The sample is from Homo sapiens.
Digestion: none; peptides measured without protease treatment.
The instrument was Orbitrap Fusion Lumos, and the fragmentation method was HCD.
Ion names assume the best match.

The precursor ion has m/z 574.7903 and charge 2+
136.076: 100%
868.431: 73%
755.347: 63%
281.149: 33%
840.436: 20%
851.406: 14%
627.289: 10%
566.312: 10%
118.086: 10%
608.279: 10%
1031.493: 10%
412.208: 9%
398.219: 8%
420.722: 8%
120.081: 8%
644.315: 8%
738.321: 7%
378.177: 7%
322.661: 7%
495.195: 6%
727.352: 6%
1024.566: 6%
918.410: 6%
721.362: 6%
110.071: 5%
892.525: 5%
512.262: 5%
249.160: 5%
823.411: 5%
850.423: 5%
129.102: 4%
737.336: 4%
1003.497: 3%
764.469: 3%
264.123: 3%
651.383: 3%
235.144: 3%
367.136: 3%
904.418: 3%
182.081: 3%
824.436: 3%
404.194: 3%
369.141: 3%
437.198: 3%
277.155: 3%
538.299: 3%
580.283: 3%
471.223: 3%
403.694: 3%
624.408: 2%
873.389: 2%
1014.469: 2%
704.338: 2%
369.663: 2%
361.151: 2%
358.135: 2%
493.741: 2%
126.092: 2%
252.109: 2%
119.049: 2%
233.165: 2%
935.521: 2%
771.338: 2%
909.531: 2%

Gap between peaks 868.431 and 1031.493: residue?
The distance between the peaks is 163.062, which fits the residue mass of tyrosine (Y), 163.063.

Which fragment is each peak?
110.071,imm. H
118.086,y1
120.081,imm. F
136.076,imm. Y
233.165,a2
249.160,LY-CO internal
252.109,HN internal
277.155,LY internal
281.149,y2
358.135,NDQ internal
367.136,HND internal
369.663,b6-NH3++
378.177,b6++
398.219,b3
471.223,NDQL internal
495.195,HNDQ internal
512.262,b4
627.289,b5
727.352,a6
737.336,b6-H2O
738.321,b6-NH3
755.347,b6
840.436,a7
850.423,b7-H2O
851.406,b7-NH3
868.431,b7
1003.497,a8
1014.469,b8-NH3
1031.493,b8

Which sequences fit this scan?
1. FLHNDQLYV, probability 0.99

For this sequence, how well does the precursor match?
Calculated m/z: 574.7904; error: -0.1 ppm.